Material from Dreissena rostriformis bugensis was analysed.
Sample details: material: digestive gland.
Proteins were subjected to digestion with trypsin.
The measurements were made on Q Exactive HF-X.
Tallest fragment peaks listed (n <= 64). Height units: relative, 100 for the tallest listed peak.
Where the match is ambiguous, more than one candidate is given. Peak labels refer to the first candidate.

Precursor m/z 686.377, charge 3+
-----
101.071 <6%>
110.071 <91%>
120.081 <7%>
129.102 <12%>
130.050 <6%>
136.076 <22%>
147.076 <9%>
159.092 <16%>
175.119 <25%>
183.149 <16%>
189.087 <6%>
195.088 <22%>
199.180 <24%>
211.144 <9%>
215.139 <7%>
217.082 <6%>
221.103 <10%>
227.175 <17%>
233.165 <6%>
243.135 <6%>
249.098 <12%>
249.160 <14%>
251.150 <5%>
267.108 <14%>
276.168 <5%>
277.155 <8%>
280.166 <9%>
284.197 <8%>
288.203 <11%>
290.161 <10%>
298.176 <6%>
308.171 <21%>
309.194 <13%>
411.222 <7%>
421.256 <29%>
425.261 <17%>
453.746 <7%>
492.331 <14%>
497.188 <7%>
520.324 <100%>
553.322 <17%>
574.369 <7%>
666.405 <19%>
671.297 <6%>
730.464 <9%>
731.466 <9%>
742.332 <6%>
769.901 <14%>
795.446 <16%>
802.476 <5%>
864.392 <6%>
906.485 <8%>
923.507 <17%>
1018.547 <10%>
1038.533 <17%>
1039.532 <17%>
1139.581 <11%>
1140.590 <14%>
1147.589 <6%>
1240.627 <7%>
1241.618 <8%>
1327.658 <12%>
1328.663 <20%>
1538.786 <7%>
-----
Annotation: 520.324 b5; 110.071 immonium H; 421.256 b4; 175.119 y1; 199.180 int. LL-CO; 195.088 b2; 308.171 b3; 666.405 y5; 553.322 y4; 1039.532 y8 M+1; 923.507 y7; 425.261 y3; 1038.533 y8; 227.175 int. LL; 183.149 int. PI-CO; 795.446 y6; 1140.590 y9 M+1; 492.331 a5; 309.194 b6++; 1327.658 y11; 288.203 y2; 1139.581 y9; 290.161 b3-H2O; 280.166 int. PIS-H2O; 211.144 int. PI; 730.464 b7; 284.197 int. GLL; 906.485 y7-NH3; 215.139 int. EL-CO; 1240.627 y10; 453.746 y7-NH3++; 101.071 immonium Q; 298.176 int. PIS; 243.135 int. EL; 189.087 int. ST; 217.082 int. TD; 251.150 int. HI
Leading candidate: HGLLVPISTTDQELQHIR 99%
Modifications: none; Chemical formula: C90H149N27O28; Calculated monoisotopic mass: 2056.1065 Da; Share of listed intensity explained: 72%; Backbone bonds with an ion: 16 of 17; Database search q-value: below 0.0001; Neutral mass: 2056.109 Da